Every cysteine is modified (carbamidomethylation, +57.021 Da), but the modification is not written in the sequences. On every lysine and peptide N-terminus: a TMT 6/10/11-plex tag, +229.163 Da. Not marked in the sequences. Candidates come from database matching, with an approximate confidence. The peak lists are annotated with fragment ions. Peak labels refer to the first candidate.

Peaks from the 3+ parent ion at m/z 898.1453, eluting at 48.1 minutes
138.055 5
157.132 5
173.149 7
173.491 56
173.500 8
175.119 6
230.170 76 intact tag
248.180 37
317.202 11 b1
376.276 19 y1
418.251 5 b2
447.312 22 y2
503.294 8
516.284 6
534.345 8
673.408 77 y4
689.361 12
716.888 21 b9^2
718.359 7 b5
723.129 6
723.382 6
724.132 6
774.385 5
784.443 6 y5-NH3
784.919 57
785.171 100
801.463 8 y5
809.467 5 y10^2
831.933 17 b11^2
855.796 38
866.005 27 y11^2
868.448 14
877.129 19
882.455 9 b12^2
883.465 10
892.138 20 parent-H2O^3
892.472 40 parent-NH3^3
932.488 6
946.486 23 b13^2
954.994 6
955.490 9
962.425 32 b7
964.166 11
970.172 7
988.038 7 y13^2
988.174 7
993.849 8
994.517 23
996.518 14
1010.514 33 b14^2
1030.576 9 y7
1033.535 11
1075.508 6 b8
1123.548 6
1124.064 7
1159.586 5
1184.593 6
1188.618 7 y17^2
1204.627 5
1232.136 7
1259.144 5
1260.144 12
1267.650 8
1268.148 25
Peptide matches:
  STGNEEDLKTETQQPEAK - near certain
Modifications: only the fixed ones; Chemical formula: C105[13C]12H193N26[15N]3O42; Precursor error: -1.1 ppm; Share of listed intensity explained: 45%; Bonds covered: 12 of 17; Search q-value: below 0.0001; Order taken from the database: G3-E5, E6-D7, T10-E11, P15-E16

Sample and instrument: organism=Sus scrofa domesticus. Experimental condition: strain: Large White; material: myocardial tissue. Peptides were produced with trypsin as the protease. These are HCD spectra acquired on Orbitrap Fusion.